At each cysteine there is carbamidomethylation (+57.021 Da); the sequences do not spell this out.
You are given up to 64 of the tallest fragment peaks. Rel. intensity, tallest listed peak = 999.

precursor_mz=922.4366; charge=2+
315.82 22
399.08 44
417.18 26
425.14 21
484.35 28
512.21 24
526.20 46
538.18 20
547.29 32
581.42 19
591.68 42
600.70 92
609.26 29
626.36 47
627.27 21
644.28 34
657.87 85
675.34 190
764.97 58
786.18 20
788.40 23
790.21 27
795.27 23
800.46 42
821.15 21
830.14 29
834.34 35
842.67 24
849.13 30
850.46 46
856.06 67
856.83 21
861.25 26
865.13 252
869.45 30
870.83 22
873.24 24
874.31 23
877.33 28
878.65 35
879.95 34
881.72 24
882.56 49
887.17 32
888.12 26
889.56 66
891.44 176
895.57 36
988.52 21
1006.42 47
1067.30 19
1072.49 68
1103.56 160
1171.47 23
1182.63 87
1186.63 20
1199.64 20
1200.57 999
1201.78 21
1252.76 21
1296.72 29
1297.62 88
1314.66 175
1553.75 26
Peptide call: DEATLNPPDTDIRDSGK
Conf.: 0.99
Mods: none; Intensity explained: 67%; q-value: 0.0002; Measured neutral mass: 1842.859 Da; Residues the ladder does not order: T10-D11, I12-D14, S15-K17
Peak annotations: 399.08 b4-H2O, 417.18 b4, 512.21 b5-H2O, 600.70 y11(2+), 626.36 b6-H2O, 644.28 b6, 657.87 y12(2+), 675.34 y6, 764.97 y14(2+), 800.46 y15(2+), 865.13 y16(2+), 891.44 y8, 988.52 y9-H2O, 1006.42 y9, 1103.56 y10, 1182.63 y11-H2O, 1200.57 y11, 1297.62 y12-NH3, 1314.66 y12, 1553.75 b14

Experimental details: The study covers Mus musculus and Rattus norvegicus. Conditions of this sample: material: brain membrane fraction; treatment: affinity purification with anti-GBRA1; method: Orbitrap Elite, CID top10. The peptides result from digestion with trypsin. Fragment m/z values are accurate only to about 0.5.